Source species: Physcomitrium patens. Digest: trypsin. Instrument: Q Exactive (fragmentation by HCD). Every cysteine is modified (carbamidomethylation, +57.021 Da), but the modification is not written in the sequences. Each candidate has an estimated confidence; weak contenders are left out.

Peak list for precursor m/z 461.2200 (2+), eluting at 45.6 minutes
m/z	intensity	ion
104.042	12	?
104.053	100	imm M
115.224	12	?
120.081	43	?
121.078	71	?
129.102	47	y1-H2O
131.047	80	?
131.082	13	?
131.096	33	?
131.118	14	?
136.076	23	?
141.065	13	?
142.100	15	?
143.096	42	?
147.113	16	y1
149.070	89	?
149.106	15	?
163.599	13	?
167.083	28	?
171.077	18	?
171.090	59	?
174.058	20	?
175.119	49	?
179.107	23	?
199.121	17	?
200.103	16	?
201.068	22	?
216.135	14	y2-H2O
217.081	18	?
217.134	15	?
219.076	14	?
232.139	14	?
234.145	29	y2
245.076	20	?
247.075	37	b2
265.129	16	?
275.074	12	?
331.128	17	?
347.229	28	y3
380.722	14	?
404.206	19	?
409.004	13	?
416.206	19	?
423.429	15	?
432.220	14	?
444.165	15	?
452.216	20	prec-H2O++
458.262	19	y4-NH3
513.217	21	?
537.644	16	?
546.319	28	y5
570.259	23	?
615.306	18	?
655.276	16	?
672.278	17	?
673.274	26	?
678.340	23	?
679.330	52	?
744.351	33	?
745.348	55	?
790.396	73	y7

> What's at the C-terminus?
Lysine (K).

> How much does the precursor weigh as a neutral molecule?
920.425 Da [(m/z − 1.00728) × 2].

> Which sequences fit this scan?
{"MDEAQLSK": 0.99}